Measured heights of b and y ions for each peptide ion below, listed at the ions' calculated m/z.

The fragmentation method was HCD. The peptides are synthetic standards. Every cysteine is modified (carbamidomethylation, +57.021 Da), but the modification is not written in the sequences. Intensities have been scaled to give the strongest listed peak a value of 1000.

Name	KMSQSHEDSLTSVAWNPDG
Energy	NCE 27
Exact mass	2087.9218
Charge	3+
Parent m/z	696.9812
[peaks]
191.066	26 (y2)
288.119	1000 (y3)
402.162	108 (y4)
515.717	32 (b9^2)
572.259	39 (b10^2)
622.782	88 (b11^2)
666.298	154 (b12^2)
715.833	188 (b13^2)
751.351	471 (b14^2)
828.367	39 (b7)
844.391	169 (b15^2)
901.412	267 (b16^2)

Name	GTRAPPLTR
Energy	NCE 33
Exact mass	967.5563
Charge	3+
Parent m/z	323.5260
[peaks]
158.092	177 (b3^2)
159.076	24 (b2)
175.119	606 (y1)
193.611	29 (b4^2)
242.137	558 (b5^2)
243.655	29 (y4^2)
276.167	537 (y2)
290.664	43 (b6^2)
292.182	19 (y5^2)
315.178	1000 (b3)
386.215	708 (b4)
389.251	579 (y3)
405.751	21 (y7^2)
456.275	20 (y8^2)
483.267	92 (b5)
486.303	821 (y4)
583.356	16 (y5)
654.393	12 (y6)

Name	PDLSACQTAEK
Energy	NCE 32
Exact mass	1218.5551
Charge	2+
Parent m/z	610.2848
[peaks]
147.113	339 (y1)
213.087	1000 (b2)
326.171	262 (b3)
413.203	80 (b4)
448.240	167 (y4)
576.299	111 (y5)
736.329	279 (y6)
772.329	537 (b7)
807.367	365 (y7)
894.399	751 (y8)
1007.483	561 (y9)
1122.510	386 (y10)

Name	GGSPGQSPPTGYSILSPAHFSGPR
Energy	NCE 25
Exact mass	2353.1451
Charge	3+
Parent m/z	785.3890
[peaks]
175.119	52 (y1)
299.135	326 (b4)
329.193	49 (y3)
350.680	88 (y6^2)
416.225	96 (y4)
434.725	434 (y8^2)
478.241	341 (y9^2)
534.783	147 (y10^2)
563.294	96 (y5)
591.325	87 (y11^2)
668.300	278 (b8)
700.353	247 (y6)
716.373	63 (y13^2)
744.883	70 (y14^2)
771.390	155 (y7)
843.934	637 (y16^2)
866.400	54 (b10)
868.442	1000 (y8)
892.460	139 (y17^2)
896.437	73 (b19^2)
923.422	58 (b11)
955.474	687 (y9)
1028.516	438 (y20^2)
1068.558	311 (y10)
1086.485	139 (b12)
1173.517	175 (b13)
1286.601	131 (b14)
1399.685	56 (b15)
1486.717	56 (b16)

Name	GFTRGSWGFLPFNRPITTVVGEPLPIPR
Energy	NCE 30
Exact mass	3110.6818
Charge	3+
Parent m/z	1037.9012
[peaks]
175.119	167 (y1)
205.097	46 (b2)
272.172	272 (y2)
306.145	41 (b3)
462.246	151 (b4)
482.309	131 (y4)
692.445	1000 (y6)
812.413	471 (b14^2)
849.400	55 (b8)
878.509	150 (y8)
880.015	53 (y16^2)
977.578	204 (y9)
996.469	179 (b9)
1002.075	343 (y18^2)
1018.529	77 (b18^2)
1058.618	104 (y19^2)
1068.063	97 (b19^2)
1076.646	92 (y10)
1109.553	404 (b10)
1117.597	65 (b20^2)
1132.152	77 (y20^2)
1146.108	52 (b21^2)
1160.662	252 (y21^2)
1177.694	80 (y11)
1210.629	824 (b22^2)
1253.702	139 (y22^2)
1297.218	86 (y23^2)
1315.698	179 (b24^2)
1325.729	313 (y24^2)
1420.766	120 (b26^2)
1488.878	495 (y14)